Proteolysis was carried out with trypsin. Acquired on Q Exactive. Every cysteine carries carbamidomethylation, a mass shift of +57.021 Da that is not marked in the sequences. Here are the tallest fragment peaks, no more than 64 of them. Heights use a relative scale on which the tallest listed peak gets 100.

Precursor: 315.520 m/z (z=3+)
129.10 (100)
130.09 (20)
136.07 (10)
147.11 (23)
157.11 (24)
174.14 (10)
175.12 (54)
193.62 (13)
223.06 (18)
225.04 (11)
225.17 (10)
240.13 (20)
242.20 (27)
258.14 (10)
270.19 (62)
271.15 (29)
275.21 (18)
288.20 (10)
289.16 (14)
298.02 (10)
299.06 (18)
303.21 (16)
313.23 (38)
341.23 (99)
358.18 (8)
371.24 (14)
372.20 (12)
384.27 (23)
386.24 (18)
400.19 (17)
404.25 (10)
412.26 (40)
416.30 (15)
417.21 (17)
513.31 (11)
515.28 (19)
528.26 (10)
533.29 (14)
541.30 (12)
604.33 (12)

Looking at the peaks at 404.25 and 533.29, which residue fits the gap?
Observed 129.04, residue mass 129.04, matched to glutamate (E).

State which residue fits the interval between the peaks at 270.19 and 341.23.
That is a gap of 71.04, so it matches alanine (A) (residue mass 71.04).

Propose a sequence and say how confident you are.
1. RIAAEEKK (99%)

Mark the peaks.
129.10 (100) [y1-H2O]
130.09 (20) [y1-NH3]
136.07 (10) [?]
147.11 (23) [y1]
157.11 (24) [?]
174.14 (10) [?]
175.12 (54) [?]
193.62 (13) [y3-H2O++]
223.06 (18) [?]
225.04 (11) [?]
225.17 (10) [?]
240.13 (20) [?]
242.20 (27) [a2]
258.14 (10) [y4-H2O++]
270.19 (62) [b2]
271.15 (29) [?]
275.21 (18) [y2]
288.20 (10) [?]
289.16 (14) [?]
298.02 (10) [?]
299.06 (18) [?]
303.21 (16) [?]
313.23 (38) [a3]
341.23 (99) [b3]
358.18 (8) [?]
371.24 (14) [?]
372.20 (12) [?]
384.27 (23) [a4]
386.24 (18) [y3-H2O]
400.19 (17) [?]
404.25 (10) [y3]
412.26 (40) [b4]
416.30 (15) [?]
417.21 (17) [?]
513.31 (11) [?]
515.28 (19) [y4-H2O]
528.26 (10) [?]
533.29 (14) [y4]
541.30 (12) [b5]
604.33 (12) [y5]